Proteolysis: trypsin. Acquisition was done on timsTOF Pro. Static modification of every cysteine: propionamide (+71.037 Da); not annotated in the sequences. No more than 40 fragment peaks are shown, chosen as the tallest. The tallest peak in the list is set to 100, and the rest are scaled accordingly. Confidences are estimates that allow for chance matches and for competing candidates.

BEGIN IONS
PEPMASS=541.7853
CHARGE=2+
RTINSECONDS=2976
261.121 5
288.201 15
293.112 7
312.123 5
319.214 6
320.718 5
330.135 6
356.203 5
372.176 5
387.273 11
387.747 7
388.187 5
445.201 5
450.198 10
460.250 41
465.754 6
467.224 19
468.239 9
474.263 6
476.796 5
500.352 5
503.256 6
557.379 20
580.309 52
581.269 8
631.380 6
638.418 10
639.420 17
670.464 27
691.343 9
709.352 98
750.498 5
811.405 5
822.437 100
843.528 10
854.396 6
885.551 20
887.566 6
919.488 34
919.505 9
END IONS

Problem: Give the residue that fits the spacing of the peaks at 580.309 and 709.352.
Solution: The match is glutamate (E): gap 129.043, residue mass 129.043.

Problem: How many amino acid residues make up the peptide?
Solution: Residues: 8.

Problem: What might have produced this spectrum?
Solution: YPLELYER
Match confidence: secure, 99%
Next best: none

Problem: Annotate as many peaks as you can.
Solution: 467.224 y3 | 580.309 y4 | 709.352 y5 | 822.437 y6 | 919.488 y7 | 460.250 y7++ | 261.121 b2 | 450.198 y3-NH3 | 691.343 y5-H2O | 293.112 int YE

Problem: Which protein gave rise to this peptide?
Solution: Protein kinase C gamma type (PRKCG, P05129), residues 307 to 314.